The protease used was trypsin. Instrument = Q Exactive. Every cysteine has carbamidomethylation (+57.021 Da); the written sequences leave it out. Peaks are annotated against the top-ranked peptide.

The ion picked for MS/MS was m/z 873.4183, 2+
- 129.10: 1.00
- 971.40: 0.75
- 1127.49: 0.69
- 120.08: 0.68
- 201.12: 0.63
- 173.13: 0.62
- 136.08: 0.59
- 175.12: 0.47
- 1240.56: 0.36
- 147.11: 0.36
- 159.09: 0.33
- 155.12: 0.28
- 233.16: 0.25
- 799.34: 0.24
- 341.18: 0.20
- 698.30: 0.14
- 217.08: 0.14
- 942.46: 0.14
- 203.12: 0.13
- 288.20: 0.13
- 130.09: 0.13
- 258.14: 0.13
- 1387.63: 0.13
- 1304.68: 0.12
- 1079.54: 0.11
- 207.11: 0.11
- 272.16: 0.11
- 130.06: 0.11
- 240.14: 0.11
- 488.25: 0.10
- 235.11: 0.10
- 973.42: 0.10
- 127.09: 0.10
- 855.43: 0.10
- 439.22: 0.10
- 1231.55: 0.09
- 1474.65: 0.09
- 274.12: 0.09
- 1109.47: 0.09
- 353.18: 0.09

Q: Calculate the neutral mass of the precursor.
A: The calculation (m/z − 1.00728) × 2 returns 1744.822 Da.

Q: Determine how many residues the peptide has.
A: Number of residues: 16.

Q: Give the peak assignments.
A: y1 (147.11), y3 (439.22), y6 (698.30), y7 (799.34), y9 (971.40), y10 (1127.49), y11 (1240.56), y12 (1387.63), y13 (1474.65), b2 (201.12), b3 (272.16), y1-H2O (129.10), y1-NH3 (130.09), y2-H2O (258.14), y10-H2O (1109.47), b4-H2O (341.18), b5-H2O (488.25), a2 (173.13), int. SF-CO (207.11), int. DT (217.08), int. SF (235.11), Imm-F (120.08), Imm-Y (136.08)

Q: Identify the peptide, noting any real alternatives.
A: SLASFIK(+27.99)GDTSGDYEK
Confidence in the match: fairly high, 90%
Lower-ranked matches: none

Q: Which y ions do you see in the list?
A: y1, y3, y6, y7, y9, y10, y11, y12 and y13.